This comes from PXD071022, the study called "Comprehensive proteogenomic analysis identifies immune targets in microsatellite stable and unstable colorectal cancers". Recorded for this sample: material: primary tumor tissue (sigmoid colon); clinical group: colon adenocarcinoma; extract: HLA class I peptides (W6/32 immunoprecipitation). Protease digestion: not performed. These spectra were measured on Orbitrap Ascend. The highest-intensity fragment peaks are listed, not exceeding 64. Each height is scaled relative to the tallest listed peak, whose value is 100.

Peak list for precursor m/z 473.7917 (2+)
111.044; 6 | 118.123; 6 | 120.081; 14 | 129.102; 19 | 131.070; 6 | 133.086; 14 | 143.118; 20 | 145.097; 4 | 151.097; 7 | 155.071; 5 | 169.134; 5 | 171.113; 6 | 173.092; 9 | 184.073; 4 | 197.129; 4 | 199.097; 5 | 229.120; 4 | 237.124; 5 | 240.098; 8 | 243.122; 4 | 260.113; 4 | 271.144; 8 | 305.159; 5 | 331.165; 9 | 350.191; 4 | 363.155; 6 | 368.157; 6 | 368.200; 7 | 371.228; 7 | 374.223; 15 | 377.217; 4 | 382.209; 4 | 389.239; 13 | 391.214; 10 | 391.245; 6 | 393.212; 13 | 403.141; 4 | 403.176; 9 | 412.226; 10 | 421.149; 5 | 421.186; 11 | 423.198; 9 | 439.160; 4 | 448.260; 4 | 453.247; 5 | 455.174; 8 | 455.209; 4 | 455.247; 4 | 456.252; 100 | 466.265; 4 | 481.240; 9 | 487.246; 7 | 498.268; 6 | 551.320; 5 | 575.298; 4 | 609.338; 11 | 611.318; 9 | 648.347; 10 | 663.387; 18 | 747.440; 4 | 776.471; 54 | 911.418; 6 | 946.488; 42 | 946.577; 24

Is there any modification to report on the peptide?
No, none to report.

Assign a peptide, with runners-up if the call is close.
1. AVLSKMLGK - firm

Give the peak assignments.
129.102 y1-H2O+, 143.118 a2+, 171.113 b2+, 371.228 b4+, 448.260 y4+, 663.387 y6+, 776.471 y7+, 946.577 precursor+

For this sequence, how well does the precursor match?
Against the calculated m/z of 473.7913, the error is +0.8 ppm.

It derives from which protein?
Transcription factor SOX-18 (SOX18, P35713), residues 113 to 121.

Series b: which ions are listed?
b2 and b4.